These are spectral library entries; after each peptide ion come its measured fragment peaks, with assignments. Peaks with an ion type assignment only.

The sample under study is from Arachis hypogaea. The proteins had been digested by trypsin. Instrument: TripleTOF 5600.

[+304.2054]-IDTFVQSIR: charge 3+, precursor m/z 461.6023
158.092 36 y1-NH3
175.119 100 y1
271.182 20 y2-NH3
288.205 13 y2
375.235 37 y3
418.296 55 b1
485.283 18 y4-H2O
486.262 19 y4-NH3
503.297 90 y4
533.318 81 b2
602.367 68 y5
616.369 17 b3-H2O
634.362 39 b3
749.437 14 y6
Reliability: 0.99

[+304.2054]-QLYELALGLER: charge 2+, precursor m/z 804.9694
136.077 5 imm. Y
175.118 7 y1
433.271 15 b1
474.270 4 y4
838.461 4 b4
900.529 3 y8
951.556 3 b5
1063.577 2 y9
1176.674 9 y10
1608.931 100 p
Reliability: 0.99

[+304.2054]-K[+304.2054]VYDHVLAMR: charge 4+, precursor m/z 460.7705
110.072 56 imm. H
136.077 56 imm. Y
158.093 17 y1-NH3
175.118 47 y1
305.211 22 intact tag
360.169 7 y3-NH3
369.255 17 b1^2
377.194 12 y3
490.281 42 y4
543.288 100 y9-H2O^2
589.360 12 y5
808.574 6 a2
836.574 10 b2
920.539 8 p^2
999.653 7 b3
1114.672 31 b4
Reliability: 0.99

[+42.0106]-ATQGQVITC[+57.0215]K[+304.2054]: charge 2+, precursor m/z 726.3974
197.093 15 b2-H2O
314.145 18 internal-QGQ
325.155 53 b3-H2O
343.164 24 b3
382.175 16 b4-H2O
400.187 42 b4
451.310 41 y1
528.240 41 b5
611.349 27 y2
627.313 24 b6
712.402 61 y3
717.874 15 p-NH3^2
825.477 100 y4
924.569 24 y5
1109.636 31 y7
Reliability: 0.99